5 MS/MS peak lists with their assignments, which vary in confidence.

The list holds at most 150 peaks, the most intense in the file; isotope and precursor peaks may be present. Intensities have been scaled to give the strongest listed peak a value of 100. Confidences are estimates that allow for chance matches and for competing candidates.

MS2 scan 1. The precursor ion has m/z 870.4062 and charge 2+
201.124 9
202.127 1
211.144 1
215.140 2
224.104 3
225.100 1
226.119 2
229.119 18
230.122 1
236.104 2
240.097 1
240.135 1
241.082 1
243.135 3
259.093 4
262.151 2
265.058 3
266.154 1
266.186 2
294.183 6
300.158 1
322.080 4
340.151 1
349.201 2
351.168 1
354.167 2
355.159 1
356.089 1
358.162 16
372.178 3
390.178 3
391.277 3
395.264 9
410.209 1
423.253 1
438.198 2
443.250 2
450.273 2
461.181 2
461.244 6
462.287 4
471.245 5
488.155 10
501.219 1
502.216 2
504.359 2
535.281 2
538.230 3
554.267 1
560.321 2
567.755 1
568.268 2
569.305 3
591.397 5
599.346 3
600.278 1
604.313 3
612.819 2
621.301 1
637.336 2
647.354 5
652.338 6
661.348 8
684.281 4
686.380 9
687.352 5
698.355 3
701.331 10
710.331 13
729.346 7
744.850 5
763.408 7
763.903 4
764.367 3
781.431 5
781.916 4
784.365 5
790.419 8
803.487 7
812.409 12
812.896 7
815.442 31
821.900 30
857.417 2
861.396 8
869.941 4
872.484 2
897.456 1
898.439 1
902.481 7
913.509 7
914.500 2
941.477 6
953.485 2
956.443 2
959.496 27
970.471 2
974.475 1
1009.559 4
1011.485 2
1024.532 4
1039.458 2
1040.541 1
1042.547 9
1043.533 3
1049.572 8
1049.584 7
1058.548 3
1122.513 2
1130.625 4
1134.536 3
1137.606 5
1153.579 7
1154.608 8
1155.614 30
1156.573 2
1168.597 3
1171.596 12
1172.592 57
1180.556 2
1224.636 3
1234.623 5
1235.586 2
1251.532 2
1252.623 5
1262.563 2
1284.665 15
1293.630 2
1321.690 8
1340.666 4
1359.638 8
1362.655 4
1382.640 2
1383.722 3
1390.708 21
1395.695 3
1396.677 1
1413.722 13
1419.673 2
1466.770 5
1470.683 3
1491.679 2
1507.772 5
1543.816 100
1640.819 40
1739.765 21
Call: VEELEENISHLS[Phospho]EK[Label:2H(4)]
Estimated probability: 98%
Could also be: none
Peak identities:
201.124,a2
202.127,a2 isotope
229.119,b2
230.122,b2 isotope
340.151,b3-H2O
349.201,y3-H3PO4
358.162,b3
443.250,a4
462.287,y4-H3PO4
471.245,b4
599.346,y5-H3PO4
600.278,b5
686.380,y6-H3PO4
729.346,b6
784.365,y6
861.396,parent-H2O^2+
897.456,y7
913.509,y8-H3PO4
956.443,b8
1011.485,y8
1042.547,y9-H3PO4
1122.513,y9-H2O
1171.596,y10-H3PO4
1180.556,b10
1284.665,y11-H3PO4
1293.630,b11
1362.655,b12-H3PO4
1382.640,y11
1413.722,y12-H3PO4
1491.679,b13-H3PO4

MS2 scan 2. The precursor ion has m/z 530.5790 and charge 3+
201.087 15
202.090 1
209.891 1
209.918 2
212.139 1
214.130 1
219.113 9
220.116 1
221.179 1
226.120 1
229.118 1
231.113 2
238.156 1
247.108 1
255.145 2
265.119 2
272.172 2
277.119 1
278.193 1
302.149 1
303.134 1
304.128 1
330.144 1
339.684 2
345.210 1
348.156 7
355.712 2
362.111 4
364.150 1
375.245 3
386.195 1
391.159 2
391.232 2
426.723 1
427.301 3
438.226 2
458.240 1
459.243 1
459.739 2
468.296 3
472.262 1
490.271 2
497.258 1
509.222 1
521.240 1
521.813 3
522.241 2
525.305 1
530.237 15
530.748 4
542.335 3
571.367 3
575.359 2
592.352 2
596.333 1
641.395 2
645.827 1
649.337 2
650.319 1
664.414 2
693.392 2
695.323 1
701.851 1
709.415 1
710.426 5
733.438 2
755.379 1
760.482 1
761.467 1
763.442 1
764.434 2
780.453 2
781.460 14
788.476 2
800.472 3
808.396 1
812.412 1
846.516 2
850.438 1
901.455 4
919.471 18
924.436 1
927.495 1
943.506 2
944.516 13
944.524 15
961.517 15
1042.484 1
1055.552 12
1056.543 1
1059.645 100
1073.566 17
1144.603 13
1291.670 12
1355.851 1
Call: AEFAEYAS[Phospho]VDR[Label:13C(6)]NK[Label:2H(4)]
Estimated probability: 99%
Could also be: none
Peak identities:
201.087,b2
202.090,b2 isotope
330.144,b3-H2O
348.156,b3
355.712,y6-H3PO4^2+
364.150,internal AEY
391.232,y7-H3PO4^2+
427.301,y3
525.305,y4-NH3
542.335,y4
641.395,y5
695.323,y11^2+
710.426,y6-H3PO4
781.460,y7-H3PO4
808.396,y6
944.516,y8-H3PO4
1042.484,y8
1073.566,y9-H3PO4
1144.603,y10-H3PO4
1291.670,y11-H3PO4

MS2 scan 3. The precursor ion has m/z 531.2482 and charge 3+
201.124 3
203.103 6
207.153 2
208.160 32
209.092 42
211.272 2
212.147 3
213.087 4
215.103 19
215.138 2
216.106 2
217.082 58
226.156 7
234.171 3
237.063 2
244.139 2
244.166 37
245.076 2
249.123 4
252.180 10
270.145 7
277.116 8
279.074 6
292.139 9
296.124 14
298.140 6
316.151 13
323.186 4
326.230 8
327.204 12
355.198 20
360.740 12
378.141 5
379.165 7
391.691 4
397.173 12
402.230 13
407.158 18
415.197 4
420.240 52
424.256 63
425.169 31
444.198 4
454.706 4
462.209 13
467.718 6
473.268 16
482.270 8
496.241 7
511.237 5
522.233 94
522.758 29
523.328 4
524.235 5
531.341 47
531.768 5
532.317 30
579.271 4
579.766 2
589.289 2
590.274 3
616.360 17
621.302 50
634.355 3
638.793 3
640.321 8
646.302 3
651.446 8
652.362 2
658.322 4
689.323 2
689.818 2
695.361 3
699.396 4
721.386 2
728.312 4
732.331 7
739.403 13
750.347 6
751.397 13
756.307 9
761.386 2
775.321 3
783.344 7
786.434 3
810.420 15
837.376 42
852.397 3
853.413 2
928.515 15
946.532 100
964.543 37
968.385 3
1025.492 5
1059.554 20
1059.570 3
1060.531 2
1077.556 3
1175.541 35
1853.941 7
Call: DVTTPGHST[Phospho]PVPDGK[Label:2H(4)]
Estimated probability: 80%
Could also be: DVTTPGHS[Phospho]TPVPDGK[Label:2H(4)], probability 20%
Peak identities under the best match:
208.160,y2
215.103,b2
216.106,b2 isotope
298.140,b3-H2O
316.151,b3
323.186,y3
402.230,y4-H2O
420.240,y4
496.241,b5-H2O
511.237,y9^2+
579.271,y11-H2O^2+
616.360,y6
638.793,y12^2+
689.323,y13^2+
699.396,y7-H3PO4
786.434,y8-H3PO4
1077.556,y11-H3PO4
1175.541,y11

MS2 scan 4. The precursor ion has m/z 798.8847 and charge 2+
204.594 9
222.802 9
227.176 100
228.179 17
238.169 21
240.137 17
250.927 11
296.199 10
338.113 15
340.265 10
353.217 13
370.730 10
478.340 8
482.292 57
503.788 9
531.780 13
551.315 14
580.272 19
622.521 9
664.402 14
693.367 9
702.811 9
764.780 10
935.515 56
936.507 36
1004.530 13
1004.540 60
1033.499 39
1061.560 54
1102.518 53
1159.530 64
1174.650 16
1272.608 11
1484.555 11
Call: LLLGS[Phospho]PSSLS[Phospho]PFSK[Label:2H(4)]
Estimated probability: 98%
Could also be: none
Peak identities:
227.176,b2
228.179,b2 isotope
238.169,y2
338.113,internal LGS[Phospho]
340.265,b3
482.292,y4
551.315,y5-H3PO4
580.272,y11-H3PO4^2+
664.402,y6-H3PO4
693.367,y13-H3PO4^2+
935.515,y9-H3PO4
1033.499,y9
1102.518,y10-H3PO4
1159.530,y11-H3PO4
1272.608,y12-H3PO4

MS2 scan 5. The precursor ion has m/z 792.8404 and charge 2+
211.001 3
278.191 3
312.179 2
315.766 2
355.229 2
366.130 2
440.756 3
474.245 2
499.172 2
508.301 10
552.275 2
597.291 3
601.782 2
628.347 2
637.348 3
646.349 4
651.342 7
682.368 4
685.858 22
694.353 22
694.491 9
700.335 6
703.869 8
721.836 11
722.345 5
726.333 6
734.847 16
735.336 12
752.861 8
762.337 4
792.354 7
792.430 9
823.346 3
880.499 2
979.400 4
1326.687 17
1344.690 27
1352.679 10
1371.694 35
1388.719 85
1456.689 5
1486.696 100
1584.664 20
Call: DR[Label:13C(6)]TS[Phospho]R[Label:13C(6)]DSS[Phospho]PVMR[Label:13C(6)]
Estimated probability: 30%
Could also be: DR[Label:13C(6)]T[Phospho]SR[Label:13C(6)]DSS[Phospho]PVMR[Label:13C(6)], probability 15%; DR[Label:13C(6)]TS[Phospho]R[Label:13C(6)]DS[Phospho]SPVMR[Label:13C(6)], probability 5%
Peak identities under the best match:
312.179,y2
508.301,y4
726.333,y11-H2O^2+
735.336,y11^2+
762.337,y6
823.346,b6
979.400,b8-H3PO4
1371.694,y11-H3PO4

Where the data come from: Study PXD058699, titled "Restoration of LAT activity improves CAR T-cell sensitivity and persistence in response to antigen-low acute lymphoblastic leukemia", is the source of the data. Derived from Homo sapiens. Proteins were subjected to digestion with trypsin. The experiment used Q Exactive HF-X as its mass spectrometer. Fragment peaks have been charge-reduced to 1+ wherever their charge could be determined.